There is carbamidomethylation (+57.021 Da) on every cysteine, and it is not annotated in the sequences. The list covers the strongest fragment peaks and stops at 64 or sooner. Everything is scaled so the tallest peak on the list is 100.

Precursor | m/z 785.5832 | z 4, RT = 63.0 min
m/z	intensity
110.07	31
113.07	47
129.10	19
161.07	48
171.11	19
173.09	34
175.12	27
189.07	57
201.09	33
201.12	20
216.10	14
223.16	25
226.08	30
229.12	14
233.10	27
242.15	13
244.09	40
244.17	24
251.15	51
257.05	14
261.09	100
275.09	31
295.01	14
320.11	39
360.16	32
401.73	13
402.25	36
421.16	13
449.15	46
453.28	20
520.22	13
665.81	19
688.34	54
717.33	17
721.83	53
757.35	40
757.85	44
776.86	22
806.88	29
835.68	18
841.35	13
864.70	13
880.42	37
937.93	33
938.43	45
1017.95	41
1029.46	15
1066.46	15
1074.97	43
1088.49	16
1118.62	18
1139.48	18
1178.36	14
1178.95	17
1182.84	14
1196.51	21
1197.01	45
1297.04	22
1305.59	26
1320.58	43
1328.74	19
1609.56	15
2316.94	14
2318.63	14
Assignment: GMMEVAENENCDFVAHGCTGK(gg)GNDQVR
Confidence in the match: 99%
Other possibilities: nothing close
PTMs: a diglycine remnant of ubiquitin on K21
Elemental formula: C124H195N41O47S4
Bonds covered: 17 of 26
Protein: Argininosuccinate synthase (A0A0F7SMM1)
Protein positions: 104-130
Measured neutral mass: 3138.304 Da
Stretches of unproven order: G1-M2, A6-E7, G17-K21, G22-D24, Q25-V26
Explained peaks: 189.07 = b2, 688.34 = y6, 721.83 = y12^2, 161.07 = a2, 449.15 = b4, 1197.01 = y20^2+i, 938.43 = y16^2+i, 757.85 = y13^2+i, 1074.97 = y18^2, 1017.95 = y17^2, 757.35 = y13^2, 320.11 = b3, 880.42 = y15^2, 402.25 = y3, 937.93 = y16^2, 360.16 = int MEV, 110.07 = imm H, 806.88 = y14^2, 175.12 = y1, 1305.59 = y11, 1196.51 = y20^2, 1139.48 = y19^2, 1066.46 = y18-NH3^2, 421.16 = a4, 864.70 = y22^3

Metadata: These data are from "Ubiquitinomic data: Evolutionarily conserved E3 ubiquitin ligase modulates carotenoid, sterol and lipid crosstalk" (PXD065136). Material from Phaffia rhodozyma was analysed. Recorded for this sample: strain: CBS 6938; genotype: wild type; material: cells; time: 12 h culture; extract: K-ε-GG ubiquitin remnant peptide enrichment. The proteins were cleaved with trypsin. Spectra were recorded on Q Exactive HF-X using HCD fragmentation.